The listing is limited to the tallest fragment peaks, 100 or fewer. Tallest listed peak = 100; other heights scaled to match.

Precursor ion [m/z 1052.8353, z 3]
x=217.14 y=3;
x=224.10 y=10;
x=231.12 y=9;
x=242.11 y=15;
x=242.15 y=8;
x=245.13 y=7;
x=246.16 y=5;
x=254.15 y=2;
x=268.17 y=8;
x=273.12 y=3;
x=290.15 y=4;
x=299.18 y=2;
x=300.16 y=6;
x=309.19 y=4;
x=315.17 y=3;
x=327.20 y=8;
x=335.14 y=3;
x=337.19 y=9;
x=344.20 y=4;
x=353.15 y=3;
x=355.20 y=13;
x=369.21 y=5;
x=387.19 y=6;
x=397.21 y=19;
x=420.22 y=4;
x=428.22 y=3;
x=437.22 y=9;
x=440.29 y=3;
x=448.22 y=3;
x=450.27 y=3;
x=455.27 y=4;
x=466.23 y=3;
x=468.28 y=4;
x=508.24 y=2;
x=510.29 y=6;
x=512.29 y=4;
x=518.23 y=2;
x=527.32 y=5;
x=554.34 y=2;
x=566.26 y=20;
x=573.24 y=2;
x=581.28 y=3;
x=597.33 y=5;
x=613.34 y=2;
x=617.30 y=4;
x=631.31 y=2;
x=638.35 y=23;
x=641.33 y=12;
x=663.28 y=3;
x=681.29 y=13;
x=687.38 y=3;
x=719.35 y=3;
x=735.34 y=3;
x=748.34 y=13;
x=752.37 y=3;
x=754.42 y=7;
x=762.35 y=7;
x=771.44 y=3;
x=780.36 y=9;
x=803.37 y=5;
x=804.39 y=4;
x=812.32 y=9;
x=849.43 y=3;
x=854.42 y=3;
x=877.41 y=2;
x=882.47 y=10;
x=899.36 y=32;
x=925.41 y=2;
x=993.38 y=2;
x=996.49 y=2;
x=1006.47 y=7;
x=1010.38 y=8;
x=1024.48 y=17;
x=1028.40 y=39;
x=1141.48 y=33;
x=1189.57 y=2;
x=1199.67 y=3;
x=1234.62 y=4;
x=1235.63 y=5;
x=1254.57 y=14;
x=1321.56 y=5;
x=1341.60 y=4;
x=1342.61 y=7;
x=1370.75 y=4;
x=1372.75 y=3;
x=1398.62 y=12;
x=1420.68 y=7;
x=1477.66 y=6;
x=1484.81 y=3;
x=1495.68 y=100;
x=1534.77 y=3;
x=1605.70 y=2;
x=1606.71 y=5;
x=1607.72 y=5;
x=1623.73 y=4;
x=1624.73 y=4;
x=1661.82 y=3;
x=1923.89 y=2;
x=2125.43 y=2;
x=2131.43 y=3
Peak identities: 290.15 [y2], 437.22 [y3], 566.26 [y4], 681.29 [y5], 812.32 [y6], 899.36 [y7], 1028.40 [y8], 1141.48 [y9], 1254.57 [y10], 1341.60 [y11], 1398.62 [y12], 1495.68 [y13], 748.34 [y13(2+)], 1623.73 [y14], 231.12 [b2], 344.20 [b3], 617.30 [b6], 780.36 [b7], 877.41 [b8], 1024.48 [b9], 1234.62 [b11], 1420.68 [b13], 1661.82 [b15], 273.12 [y2-NH3], 663.28 [y5-H2O], 1010.38 [y8-H2O], 1477.66 [y13-H2O], 1606.71 [y14-NH3], 803.37 [y14-H2O(2+)], 762.35 [b7-H2O], 1006.47 [b9-H2O], 752.37 [a7], 996.49 [a9], 224.10 [internal PGS-H2O], 242.11 [internal PGS], 242.15 [internal LQ], 245.13 [internal PF], 268.17 [internal PLG], 300.16 [internal LGE], 355.20 [internal PGSL], 387.19 [internal LGTD], 397.21 [internal PLGE], 428.22 [internal GELQ], 455.27 [internal PFPL], 468.28 [internal PGSLI], 510.29 [internal PLGEL], 512.29 [internal PFPLG], 597.33 [internal PGSLIE], 638.35 [internal PLGELQ], 641.33 [internal PFPLGE], 1235.63 [b11 isotope], 1607.72 [y14-NH3 isotope], 1624.73 [y14 isotope]
Best hit: VMLGTDYPFPLGELQPGSLIESMDEFDR
Match probability: 0.99
Monoisotopic mass: 3155.4831 Da | Precursor error: +0.3 ppm | Explained intensity: 78% | Backbone bonds with an ion: 21 of 27 | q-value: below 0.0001 | Source protein: 2-amino-3-carboxymuconate-6-semialdehyde decarboxylase (acmsd, A0A8C4F9M6) | Position in protein: 286-313 | Taxon: Dicentrarchus labrax

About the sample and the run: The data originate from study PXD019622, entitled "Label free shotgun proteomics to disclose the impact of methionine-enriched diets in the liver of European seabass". The sample was obtained from Dicentrarchus labrax. Recorded for this sample: material: liver; time: 85 days of feeding. The sample was digested using trypsin. Instrument of acquisition: Q Exactive.